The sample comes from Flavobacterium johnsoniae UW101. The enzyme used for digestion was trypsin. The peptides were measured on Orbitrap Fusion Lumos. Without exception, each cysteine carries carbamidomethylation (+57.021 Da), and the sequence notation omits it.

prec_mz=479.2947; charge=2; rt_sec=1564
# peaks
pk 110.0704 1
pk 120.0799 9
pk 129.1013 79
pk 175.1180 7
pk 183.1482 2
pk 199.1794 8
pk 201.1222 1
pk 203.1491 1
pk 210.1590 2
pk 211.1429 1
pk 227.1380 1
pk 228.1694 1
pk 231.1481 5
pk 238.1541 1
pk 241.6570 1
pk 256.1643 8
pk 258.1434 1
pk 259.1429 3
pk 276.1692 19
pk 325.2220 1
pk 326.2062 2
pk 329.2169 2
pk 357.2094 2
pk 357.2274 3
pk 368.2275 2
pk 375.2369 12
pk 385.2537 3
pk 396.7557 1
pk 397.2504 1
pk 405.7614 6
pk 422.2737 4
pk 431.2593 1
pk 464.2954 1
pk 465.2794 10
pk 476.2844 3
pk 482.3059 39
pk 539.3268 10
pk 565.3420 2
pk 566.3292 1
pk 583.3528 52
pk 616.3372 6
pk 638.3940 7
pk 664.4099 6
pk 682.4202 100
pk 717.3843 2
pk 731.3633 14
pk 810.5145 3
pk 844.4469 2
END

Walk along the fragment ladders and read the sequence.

The neutral mass of the precursor (m/z 479.2947, 2+) is 956.575 Da.

y ladder as read from the C-terminus, with water plus a proton (19.018) as the base:
y1 175.1180: +156.1002 = R
y3 385.2537: +210.1357 = a gap that could be L/I + P
y4 482.3059: +97.0522 = P
y5 583.3528: +101.0469 = T
y6 682.4202: +99.0674 = V
y7 810.5145: +128.0943 = K
Gap between the last y ion and the whole peptide (MH+): 147.07 = F

b fragments, read from the N-terminus, starting with one proton (1.007):
b2 276.1692: +275.1619 = a gap that could be F + K
b3 375.2369: +99.0677 = V
b4 476.2844: +101.0475 = T

Result: FKVTP[210.1357]R, incomplete where a mass is shown.

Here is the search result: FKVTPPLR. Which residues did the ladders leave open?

- PL: calculated 210.137, observed 210.1357
The whole peptide comes to 956.581 Da, against 956.575 measured.

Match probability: 99%
Assigned peaks: 682.4202 (y6); 583.3528 (y5); 482.3059 (y4); 276.1692 (b2); 375.2369 (b3); 465.2794 (y4-NH3); 120.0799 (imm. F); 175.1180 (y1); 405.7614 (y7²⁺); 664.4099 (y6-H2O); 259.1429 (b2-NH3); 357.2274 (b3-H2O); 385.2537 (y3); 810.5145 (y7); 476.2844 (b4); 329.2169 (int. KVT); 565.3420 (y5-H2O); 368.2275 (y3-NH3); 183.1482 (int. PL-CO); 201.1222 (int. VT); 464.2954 (y4-H2O); 397.2504 (y7-NH3²⁺); 566.3292 (y5-NH3); 228.1694 (int. KV); 396.7557 (y7-H2O²⁺); 241.6570 (y4²⁺); 211.1429 (int. PL)